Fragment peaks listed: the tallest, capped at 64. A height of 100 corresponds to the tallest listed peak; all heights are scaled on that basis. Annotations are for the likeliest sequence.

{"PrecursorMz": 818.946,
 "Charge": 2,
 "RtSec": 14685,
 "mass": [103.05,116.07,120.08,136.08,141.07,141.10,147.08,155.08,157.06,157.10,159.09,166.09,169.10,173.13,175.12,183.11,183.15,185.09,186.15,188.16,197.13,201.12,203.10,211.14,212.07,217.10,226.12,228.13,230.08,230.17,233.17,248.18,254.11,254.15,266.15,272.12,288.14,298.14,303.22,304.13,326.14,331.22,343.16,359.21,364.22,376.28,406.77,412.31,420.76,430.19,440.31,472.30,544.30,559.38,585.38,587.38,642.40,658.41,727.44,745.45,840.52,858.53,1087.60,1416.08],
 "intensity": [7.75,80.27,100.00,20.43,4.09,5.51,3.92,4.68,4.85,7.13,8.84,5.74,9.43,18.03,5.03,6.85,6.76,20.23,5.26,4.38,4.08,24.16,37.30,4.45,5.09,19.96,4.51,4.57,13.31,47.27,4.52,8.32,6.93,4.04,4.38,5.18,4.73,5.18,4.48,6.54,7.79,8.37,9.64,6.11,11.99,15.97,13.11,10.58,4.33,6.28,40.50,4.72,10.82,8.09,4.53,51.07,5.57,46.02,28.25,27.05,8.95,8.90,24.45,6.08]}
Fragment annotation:
116.07 y1+ +P
203.10 y2+ +S
440.31 b2+ +[TMT6plex]-PL
587.38 b3+ +F
658.41 b4+ +A
745.45 b5+ +S
858.53 b6+ +L
1087.60 b8+ +ND
185.09 y2-H2O+
272.12 y3-H2O+
727.44 b5-H2O+
840.52 b6-H2O+
412.31 a2+
559.38 a3+
173.13 internal SL-CO
183.11 internal SL-H2O
201.12 internal SL
228.13 internal LN
230.08 internal ND
343.16 internal LND
430.19 internal SLND
120.08 F immonium
230.17 cleaved tag
Candidate sequences:
  [TMT6plex]-PLFASLNDIFSSP (prob. 99%)
Molecular formula: C74[13C]4H118N15[15N]O22 | Matched intensity: 68% | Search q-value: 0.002 | From protein: Light harvesting protein (Lhcf5, R1FED1) | Protein positions: 189-201 | Species: Emiliania huxleyi | Observed mass: 1635.877 Da

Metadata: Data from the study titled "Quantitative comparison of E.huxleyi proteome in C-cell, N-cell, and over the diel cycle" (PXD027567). Taxonomy: Emiliania huxleyi. Proteins were proteolysed with trypsin. How were the spectra acquired? On Q Exactive HF, using HCD.